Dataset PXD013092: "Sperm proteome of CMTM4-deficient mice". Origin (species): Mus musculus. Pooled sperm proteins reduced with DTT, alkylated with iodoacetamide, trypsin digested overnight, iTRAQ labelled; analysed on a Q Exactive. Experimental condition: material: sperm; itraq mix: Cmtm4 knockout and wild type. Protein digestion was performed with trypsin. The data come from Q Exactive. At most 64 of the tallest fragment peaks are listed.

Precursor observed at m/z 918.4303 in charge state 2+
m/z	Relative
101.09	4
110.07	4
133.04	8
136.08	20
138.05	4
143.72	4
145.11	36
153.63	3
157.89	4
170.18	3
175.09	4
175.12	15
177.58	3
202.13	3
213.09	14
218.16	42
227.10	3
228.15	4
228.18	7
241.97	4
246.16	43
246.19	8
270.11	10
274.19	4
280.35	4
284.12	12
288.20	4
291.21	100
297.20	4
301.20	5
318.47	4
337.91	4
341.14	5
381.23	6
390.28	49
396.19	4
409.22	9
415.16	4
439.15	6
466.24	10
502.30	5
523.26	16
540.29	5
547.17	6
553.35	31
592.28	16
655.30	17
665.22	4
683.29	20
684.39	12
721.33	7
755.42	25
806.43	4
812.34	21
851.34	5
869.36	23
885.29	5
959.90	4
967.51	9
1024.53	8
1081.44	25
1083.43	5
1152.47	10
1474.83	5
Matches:
1. [+144.1021]-TYGGC[+57.0215]EGPDAMYVK[+144.1021] [very high, 99%]
Modified residues: an iTRAQ 4-plex tag on the N-terminus, carbamidomethylation on C5 and an iTRAQ 4-plex tag on K14
Mass error: -0.7 ppm
Matched intensity: 76%
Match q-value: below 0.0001
Source protein: Elongin-C (Eloc, P83940)
Residues: 7-20
Neutral mass: 1834.846 Da
Residues whose order the peaks leave open: P8-D9
Ion assignments: C(cam) immonium (133.04), Y immonium (136.08), cleaved tag (145.11), PD internal (213.09), a1 (218.16), b1 (246.16), GPD internal (270.11), y1-NH3 (274.19), EGP internal (284.12), y1 (291.21), GPDA internal (341.14), a2 (381.23), y2 (390.28), b2 (409.22), PDAM internal (415.16), b3 (466.24), b4 (523.26), y3 (553.35), a5 (655.30), b5 (683.29), y4 (684.39), y5 (755.42), b6 (812.34), b7-H2O (851.34), b7 (869.36), y7 (967.51), y8 (1024.53), b9 (1081.44), b10 (1152.47)